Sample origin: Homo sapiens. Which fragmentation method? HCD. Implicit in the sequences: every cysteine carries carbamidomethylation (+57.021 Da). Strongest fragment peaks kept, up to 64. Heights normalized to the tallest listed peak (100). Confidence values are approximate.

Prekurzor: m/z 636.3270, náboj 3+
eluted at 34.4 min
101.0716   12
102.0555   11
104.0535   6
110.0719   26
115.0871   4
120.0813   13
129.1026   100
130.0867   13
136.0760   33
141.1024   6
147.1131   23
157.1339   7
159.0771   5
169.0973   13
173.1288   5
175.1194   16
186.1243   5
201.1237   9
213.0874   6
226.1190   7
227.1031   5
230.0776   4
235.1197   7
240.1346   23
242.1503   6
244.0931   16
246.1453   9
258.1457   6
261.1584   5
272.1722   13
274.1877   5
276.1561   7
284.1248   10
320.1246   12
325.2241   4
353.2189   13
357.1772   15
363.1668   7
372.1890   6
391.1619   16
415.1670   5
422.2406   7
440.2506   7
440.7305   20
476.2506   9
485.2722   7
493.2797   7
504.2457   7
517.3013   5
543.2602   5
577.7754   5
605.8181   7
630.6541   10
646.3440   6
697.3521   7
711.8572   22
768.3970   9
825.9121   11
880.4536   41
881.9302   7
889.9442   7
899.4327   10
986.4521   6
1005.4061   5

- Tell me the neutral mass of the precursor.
  Evaluating 3 × (m/z − 1.00728) gives 1905.959 Da.

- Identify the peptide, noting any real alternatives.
  1. KQDLPDAMKPHEIQEK 0.99

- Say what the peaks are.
    101.0716 Q immonium
  102.0555 E immonium
  104.0535 M immonium
  110.0719 H immonium
  129.1026 y1-18
  130.0867 y1-17
  147.1131 y1
  240.1346 b2-17
  258.1457 y2-18
  276.1561 y2
  284.1248 int. PDA
  357.1772 int. QDL
  372.1890 b3
  415.1670 int. PDAM
  440.7305 y7^2
  485.2722 b4
  517.3013 y4
  543.2602 int. PDAMK
  605.8181 y10^2
  630.6541 prec-17^3
  646.3440 y5
  697.3521 b6
  711.8572 y12^2
  768.3970 b7
  825.9121 y14^2
  880.4536 y7
  889.9442 y15^2
  899.4327 b8

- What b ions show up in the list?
  b3, b4, b6, b7 and b8.

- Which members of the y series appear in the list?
  y1, y2, y4, y5, y7, y10, y12, y14 and y15.

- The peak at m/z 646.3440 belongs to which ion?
  The peak at m/z 646.3440 is the ion y5, which here means the last 5 residues (EIQEK), charge 1+.

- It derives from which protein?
  ADP-ribosylation factor 6 (ARF6, P62330), residues 123 to 138.